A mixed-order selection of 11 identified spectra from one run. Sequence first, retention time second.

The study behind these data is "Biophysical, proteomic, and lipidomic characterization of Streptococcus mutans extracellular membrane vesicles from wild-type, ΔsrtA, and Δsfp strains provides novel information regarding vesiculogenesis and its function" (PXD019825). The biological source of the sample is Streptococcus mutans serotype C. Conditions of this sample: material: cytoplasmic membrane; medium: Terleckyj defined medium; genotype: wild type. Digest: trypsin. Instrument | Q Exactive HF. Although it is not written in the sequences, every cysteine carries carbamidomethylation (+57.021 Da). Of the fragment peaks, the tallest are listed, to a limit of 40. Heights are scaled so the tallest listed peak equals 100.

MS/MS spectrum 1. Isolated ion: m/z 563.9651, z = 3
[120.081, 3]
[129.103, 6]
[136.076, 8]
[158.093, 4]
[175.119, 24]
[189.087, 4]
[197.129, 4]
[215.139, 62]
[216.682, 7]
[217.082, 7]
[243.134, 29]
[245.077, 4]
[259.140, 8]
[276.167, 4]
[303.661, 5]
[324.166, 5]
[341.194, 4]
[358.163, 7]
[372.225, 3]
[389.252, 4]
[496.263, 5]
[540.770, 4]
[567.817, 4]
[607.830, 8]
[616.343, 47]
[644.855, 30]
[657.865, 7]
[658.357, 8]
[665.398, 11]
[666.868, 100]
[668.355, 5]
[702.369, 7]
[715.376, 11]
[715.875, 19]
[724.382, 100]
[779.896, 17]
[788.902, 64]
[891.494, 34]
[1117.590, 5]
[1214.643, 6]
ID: IEDTPSRPEYILTR, 99%
Fragment matches: 136.076 (Y immonium), 158.093 (y1-NH3), 175.119 (y1), 189.087 (int DT-CO), 215.139 (a2), 217.082 (int DT), 243.134 (b2), 245.077 (int ED), 259.140 (y2-NH3), 276.167 (y2), 341.194 (int PSR), 358.163 (b3), 372.225 (y3-NH3), 389.252 (y3), 567.817 (y9++), 607.830 (y10-NH3++), 616.343 (y10++), 657.865 (y11-H2O++), 658.357 (y11-NH3++), 665.398 (y5), 666.868 (y11++), 715.376 (y12-H2O++), 715.875 (y12-NH3++), 724.382 (y12++), 779.896 (y13-H2O++), 788.902 (y13++), 891.494 (y7), 1214.643 (y10-NH3)
Eluted at 46.3 min

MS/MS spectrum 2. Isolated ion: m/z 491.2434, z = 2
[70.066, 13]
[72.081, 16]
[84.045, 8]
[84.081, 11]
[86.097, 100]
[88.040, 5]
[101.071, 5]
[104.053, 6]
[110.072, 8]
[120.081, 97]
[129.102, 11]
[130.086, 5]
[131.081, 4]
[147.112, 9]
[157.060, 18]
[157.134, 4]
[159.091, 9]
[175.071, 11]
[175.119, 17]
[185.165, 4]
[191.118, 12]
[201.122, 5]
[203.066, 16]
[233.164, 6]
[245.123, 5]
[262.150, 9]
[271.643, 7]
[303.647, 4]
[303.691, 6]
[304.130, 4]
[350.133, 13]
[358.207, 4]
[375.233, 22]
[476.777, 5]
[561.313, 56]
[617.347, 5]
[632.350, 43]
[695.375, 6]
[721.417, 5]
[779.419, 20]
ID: SDFAWLSR, 99%
Fragment matches: 86.097 (L/I immonium), 88.040 (D immonium), 120.081 (F immonium), 159.091 (W immonium), 175.071 (a2), 175.119 (y1), 201.122 (int LS), 203.066 (b2), 245.123 (y2-NH3), 262.150 (y2), 350.133 (b3), 358.207 (y3-NH3), 375.233 (y3), 561.313 (y4), 632.350 (y5), 779.419 (y6)
Eluted at 67.9 min

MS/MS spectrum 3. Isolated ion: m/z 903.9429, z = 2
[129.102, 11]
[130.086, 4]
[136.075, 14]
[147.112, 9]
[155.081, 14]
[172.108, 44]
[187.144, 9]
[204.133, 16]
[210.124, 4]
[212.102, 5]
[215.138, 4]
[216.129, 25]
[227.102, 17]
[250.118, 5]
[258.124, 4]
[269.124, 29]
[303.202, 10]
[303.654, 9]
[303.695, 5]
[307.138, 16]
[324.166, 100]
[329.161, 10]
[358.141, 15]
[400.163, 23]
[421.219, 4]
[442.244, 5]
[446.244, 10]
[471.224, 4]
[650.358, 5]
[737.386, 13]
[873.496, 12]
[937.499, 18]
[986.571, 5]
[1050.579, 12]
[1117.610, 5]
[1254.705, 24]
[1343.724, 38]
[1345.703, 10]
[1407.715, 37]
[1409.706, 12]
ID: GGPGMPEMLSLSSM(ox)IVGK, 99%
Fragment matches: 129.102 (y1-H2O), 130.086 (y1-NH3), 147.112 (y1), 204.133 (y2), 212.102 (b3), 269.124 (b4), 303.202 (y3), 358.141 (int MPE), 400.163 (b5), 471.224 (int PEML), 650.358 (y6), 737.386 (y7), 873.496 (y9-CH4SO), 937.499 (y9), 1050.579 (y10), 1343.724 (y13-CH4SO), 1407.715 (y13)
Eluted at 99.8 min

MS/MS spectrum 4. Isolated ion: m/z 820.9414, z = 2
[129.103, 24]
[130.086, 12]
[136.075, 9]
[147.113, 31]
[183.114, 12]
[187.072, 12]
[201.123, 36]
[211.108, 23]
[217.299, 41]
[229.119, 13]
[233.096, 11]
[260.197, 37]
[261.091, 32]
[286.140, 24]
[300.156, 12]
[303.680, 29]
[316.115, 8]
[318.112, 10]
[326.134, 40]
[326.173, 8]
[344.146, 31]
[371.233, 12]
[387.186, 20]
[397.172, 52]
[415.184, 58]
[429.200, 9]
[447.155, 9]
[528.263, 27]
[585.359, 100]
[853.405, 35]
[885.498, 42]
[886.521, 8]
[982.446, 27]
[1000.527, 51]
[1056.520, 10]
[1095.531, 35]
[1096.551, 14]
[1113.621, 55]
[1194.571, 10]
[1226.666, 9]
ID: EVDAIIDGKDPVEIK, 99%
Fragment matches: 129.103 (y1-H2O), 130.086 (y1-NH3), 147.113 (y1), 187.072 (int DA), 201.123 (a2), 211.108 (b2-H2O), 229.119 (b2), 260.197 (y2), 286.140 (int VDA), 300.156 (int DAI), 326.134 (b3-H2O), 326.173 (int PVE), 344.146 (b3), 371.233 (y3-H2O), 387.186 (a4), 397.172 (b4-H2O), 415.184 (b4), 528.263 (b5), 585.359 (y5), 885.498 (y8), 1000.527 (y9), 1056.520 (b10), 1113.621 (y10)
Eluted at 60.7 min

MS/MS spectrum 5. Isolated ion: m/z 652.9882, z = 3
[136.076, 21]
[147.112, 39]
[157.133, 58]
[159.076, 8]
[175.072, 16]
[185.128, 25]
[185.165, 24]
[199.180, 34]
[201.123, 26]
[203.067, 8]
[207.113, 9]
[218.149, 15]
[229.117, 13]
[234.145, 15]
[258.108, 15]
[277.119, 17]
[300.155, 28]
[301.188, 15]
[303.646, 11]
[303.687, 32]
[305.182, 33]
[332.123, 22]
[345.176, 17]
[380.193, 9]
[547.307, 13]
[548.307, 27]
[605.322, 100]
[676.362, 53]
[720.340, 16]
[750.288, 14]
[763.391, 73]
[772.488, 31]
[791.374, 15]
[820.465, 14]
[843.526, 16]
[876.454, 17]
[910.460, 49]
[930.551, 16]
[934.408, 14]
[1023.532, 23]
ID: DSFEGVDIALFSAGGSVSAK, 99%
Fragment matches: 147.112 (y1), 157.133 (int IA-CO), 159.076 (int SA), 175.072 (a2), 185.128 (int IA), 201.123 (y2-NH3), 203.067 (b2), 218.149 (y2), 229.117 (int DI), 277.119 (int FE), 300.155 (int DIA), 305.182 (y3), 332.123 (b3-H2O), 345.176 (int SVSA), 548.307 (y6), 605.322 (y7), 676.362 (y8), 750.288 (b7), 763.391 (y9), 910.460 (y10), 934.408 (b9), 1023.532 (y11)
Eluted at 110.5 min

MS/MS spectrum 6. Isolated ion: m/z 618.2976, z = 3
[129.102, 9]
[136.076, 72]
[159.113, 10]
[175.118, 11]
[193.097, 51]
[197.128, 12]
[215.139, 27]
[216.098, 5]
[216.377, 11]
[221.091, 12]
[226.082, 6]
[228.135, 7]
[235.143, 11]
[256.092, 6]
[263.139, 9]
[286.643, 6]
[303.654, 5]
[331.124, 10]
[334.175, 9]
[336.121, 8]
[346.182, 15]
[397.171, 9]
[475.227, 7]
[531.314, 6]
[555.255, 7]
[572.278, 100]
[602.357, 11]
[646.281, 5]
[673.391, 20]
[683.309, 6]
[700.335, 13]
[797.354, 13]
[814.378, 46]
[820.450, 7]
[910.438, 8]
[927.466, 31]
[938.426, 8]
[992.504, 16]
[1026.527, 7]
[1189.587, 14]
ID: GYDSAGIYVINQPENGR, 99%
Fragment matches: 136.076 (Y immonium), 175.118 (y1), 193.097 (a2), 216.098 (int SAG), 221.091 (b2), 228.135 (int IN), 235.143 (int YV-CO), 263.139 (int YV), 286.643 (y5++), 331.124 (int DSAG), 334.175 (int GIY), 336.121 (b3), 346.182 (y3), 475.227 (y4), 555.255 (y5-NH3), 572.278 (y5), 646.281 (b7-H2O), 683.309 (y6-NH3), 700.335 (y6), 797.354 (y7-NH3), 814.378 (y7), 910.438 (y8-NH3), 927.466 (y8), 1026.527 (y9), 1189.587 (y10)
Eluted at 61.9 min

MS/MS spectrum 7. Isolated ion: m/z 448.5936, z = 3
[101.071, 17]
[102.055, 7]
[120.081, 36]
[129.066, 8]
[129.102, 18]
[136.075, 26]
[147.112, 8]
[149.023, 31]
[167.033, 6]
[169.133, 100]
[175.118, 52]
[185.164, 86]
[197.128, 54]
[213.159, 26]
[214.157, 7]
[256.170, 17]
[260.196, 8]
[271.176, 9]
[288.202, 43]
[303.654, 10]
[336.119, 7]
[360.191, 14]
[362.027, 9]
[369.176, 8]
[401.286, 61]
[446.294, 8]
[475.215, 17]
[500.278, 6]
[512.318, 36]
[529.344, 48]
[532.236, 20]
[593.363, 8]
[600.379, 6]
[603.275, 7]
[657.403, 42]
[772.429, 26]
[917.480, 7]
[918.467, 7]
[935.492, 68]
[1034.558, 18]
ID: IVPVYDGAQILR, 99%
Fragment matches: 101.071 (Q immonium), 129.066 (int GA), 136.075 (Y immonium), 169.133 (int VP-CO), 175.118 (y1), 185.164 (a2), 197.128 (int VP), 213.159 (b2), 271.176 (y2-NH3), 288.202 (y2), 336.119 (int YDG), 360.191 (int PVY), 401.286 (y3), 475.215 (int PVYD), 512.318 (y4-NH3), 529.344 (y4), 532.236 (int PVYDG), 600.379 (y5), 603.275 (int PVYDGA), 657.403 (y6), 772.429 (y7), 917.480 (y8-H2O), 918.467 (y8-NH3), 935.492 (y8), 1034.558 (y9)
Eluted at 71.2 min

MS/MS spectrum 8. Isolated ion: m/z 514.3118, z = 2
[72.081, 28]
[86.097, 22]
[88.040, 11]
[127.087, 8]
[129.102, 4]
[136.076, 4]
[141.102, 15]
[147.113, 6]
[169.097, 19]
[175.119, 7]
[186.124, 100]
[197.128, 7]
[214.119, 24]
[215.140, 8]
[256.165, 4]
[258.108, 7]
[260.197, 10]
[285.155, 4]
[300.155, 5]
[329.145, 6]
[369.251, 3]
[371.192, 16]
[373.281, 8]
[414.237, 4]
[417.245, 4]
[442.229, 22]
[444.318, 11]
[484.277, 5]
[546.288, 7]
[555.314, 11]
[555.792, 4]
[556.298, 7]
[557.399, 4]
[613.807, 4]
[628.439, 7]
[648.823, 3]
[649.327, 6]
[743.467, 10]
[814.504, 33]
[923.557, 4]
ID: NVADAIAILK, 99%
Fragment matches: 72.081 (V immonium), 86.097 (L/I immonium), 88.040 (D immonium), 129.102 (y1-H2O), 147.113 (y1), 186.124 (a2), 214.119 (b2), 256.165 (int AIA), 258.108 (int ADA), 260.197 (y2), 285.155 (b3), 300.155 (int DAI), 369.251 (int AIAI), 371.192 (int ADAI), 373.281 (y3), 444.318 (y4), 557.399 (y5), 628.439 (y6), 743.467 (y7), 814.504 (y8)
Eluted at 73.3 min

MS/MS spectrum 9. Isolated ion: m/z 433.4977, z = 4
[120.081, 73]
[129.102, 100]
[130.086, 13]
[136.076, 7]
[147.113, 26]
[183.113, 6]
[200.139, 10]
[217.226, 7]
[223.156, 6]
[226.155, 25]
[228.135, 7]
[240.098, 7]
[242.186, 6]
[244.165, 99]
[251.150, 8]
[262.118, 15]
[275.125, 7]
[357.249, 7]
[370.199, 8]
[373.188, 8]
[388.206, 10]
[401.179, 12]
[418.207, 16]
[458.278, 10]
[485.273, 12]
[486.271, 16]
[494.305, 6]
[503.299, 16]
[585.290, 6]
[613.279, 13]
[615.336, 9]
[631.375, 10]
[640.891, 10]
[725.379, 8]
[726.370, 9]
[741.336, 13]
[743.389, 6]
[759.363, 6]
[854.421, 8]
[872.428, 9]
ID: IKFNIEQVQHHIPK, 99%
Fragment matches: 120.081 (F immonium), 129.102 (y1-H2O), 130.086 (y1-NH3), 147.113 (y1), 200.139 (int NI-CO), 223.156 (int HI-CO), 226.155 (y2-H2O), 228.135 (int NI), 242.186 (b2), 244.165 (y2), 251.150 (int HI), 262.118 (int FN), 275.125 (int HH), 357.249 (y3), 388.206 (int HHI), 485.273 (y8-NH3++), 486.271 (b4-NH3), 494.305 (y4), 503.299 (b4), 631.375 (y5)
Eluted at 43.1 min

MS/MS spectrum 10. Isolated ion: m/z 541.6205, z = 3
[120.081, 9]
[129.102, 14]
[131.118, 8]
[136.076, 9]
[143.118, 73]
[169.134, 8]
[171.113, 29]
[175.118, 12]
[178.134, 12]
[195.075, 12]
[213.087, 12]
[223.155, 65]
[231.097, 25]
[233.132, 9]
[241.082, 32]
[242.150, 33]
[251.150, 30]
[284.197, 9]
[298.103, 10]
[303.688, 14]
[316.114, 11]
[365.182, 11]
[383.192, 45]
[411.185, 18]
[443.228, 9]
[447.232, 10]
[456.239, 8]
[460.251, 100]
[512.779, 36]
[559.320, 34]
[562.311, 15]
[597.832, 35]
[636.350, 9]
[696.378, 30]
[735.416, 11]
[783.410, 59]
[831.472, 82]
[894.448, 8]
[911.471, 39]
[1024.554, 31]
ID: EEGIAVLQSHVPTSR, 99%
Fragment matches: 143.118 (int GI-CO), 171.113 (int GI), 175.118 (y1), 231.097 (a2), 241.082 (b2-H2O), 242.150 (int LQ), 284.197 (int IAV), 298.103 (b3-H2O), 316.114 (b3), 411.185 (b4-H2O), 443.228 (y4-NH3), 447.232 (y8-H2O++), 456.239 (y8++), 460.251 (y4), 512.779 (y9++), 559.320 (y5), 562.311 (y10++), 597.832 (y11++), 696.378 (y6), 783.410 (y7), 894.448 (y8-NH3), 911.471 (y8), 1024.554 (y9)
Eluted at 51.0 min

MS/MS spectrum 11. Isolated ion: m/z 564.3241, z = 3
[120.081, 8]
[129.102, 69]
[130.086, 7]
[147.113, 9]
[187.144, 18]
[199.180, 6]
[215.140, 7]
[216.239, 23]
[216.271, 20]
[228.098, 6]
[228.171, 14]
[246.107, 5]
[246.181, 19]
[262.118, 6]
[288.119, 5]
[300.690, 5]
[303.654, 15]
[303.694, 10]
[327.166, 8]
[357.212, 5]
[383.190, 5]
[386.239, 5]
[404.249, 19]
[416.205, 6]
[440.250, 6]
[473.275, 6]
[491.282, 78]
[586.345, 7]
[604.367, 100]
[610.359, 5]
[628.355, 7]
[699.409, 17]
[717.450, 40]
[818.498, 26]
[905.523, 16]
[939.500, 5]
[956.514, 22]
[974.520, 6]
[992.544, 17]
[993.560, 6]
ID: VKEGTIASSTLLSGTVK, 99%
Fragment matches: 129.102 (y1-H2O), 130.086 (y1-NH3), 147.113 (y1), 187.144 (int TI-CO), 215.140 (int TI), 228.098 (int ASS-H2O), 228.171 (b2), 246.107 (int ASS), 246.181 (y2), 288.119 (int EGT), 357.212 (b3), 386.239 (y4-H2O), 404.249 (y4), 473.275 (y5-H2O), 491.282 (y5), 604.367 (y6), 610.359 (b6-H2O), 699.409 (b7), 717.450 (y7), 818.498 (y8), 905.523 (y9), 956.514 (b10-H2O), 974.520 (b10)
Eluted at 47.3 min